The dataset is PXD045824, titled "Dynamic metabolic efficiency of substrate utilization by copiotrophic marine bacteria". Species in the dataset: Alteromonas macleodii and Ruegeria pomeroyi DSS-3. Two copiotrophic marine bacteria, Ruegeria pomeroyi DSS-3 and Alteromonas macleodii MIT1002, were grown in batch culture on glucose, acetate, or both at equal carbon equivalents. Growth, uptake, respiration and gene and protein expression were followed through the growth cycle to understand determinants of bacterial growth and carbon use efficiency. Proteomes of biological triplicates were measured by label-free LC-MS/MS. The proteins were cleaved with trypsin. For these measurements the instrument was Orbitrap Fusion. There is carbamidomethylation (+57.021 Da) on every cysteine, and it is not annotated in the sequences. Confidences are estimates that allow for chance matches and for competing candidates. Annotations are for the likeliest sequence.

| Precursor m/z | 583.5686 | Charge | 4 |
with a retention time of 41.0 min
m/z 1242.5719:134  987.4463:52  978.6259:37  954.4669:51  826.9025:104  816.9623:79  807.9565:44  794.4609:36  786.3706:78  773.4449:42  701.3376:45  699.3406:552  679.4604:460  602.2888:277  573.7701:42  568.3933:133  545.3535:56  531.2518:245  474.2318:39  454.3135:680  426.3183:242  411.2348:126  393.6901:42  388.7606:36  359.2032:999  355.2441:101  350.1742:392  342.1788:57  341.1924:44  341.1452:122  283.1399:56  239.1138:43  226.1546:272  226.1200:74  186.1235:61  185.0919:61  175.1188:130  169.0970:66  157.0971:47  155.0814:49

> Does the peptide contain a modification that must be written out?
No modification to report.

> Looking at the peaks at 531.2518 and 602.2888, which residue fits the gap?
Gap: 71.0370 | Match: alanine (A) | Residue mass: 71.0371

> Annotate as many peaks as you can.
175.1188 = y1 +R | 359.2032 = y3 +PS | 474.2318 = y4 +D | 531.2518 = y5 +G | 602.2888 = y6 +A | 699.3406 = y7 +P | 350.1742 = y7(2+) | 786.3706 = y8 +S | 393.6901 = y8(2+) | 987.4463 = y11 +GGS | 1242.5719 = y14 +PSA | 826.9025 = y19(2+) | 355.2441 = b3 +RVV | 454.3135 = b4 +V | 679.4604 = b6 +PK | 388.7606 = b7(2+) +P | 545.3535 = b11(2+) | 773.4449 = b17(2+) | 816.9623 = b18(2+) +S | 341.1924 = y3-H2O | 342.1788 = y3-NH3 | 807.9565 = b18-H2O(2+) | 426.3183 = a4 | 155.0814 = int PG | 157.0971 = int PS-CO | 169.0970 = int PA | 185.0919 = int PS | 186.1235 = int GK | 226.1200 = int PGA | 226.1546 = int PK | 283.1399 = int PGAG | 341.1452 = int PAGD | 411.2348 = int PGAGK

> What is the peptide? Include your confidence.
RVVVPKPGAGKPSAGGSSPAGDPSR
Match confidence: 99%

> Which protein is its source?
Translation initiation factor IF-2 (infB, Q5LWL4, Ruegeria pomeroyi), residues 40 to 64.

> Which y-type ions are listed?
y1, y3, y4, y5, y6, y7, y8, y11, y14 and y19.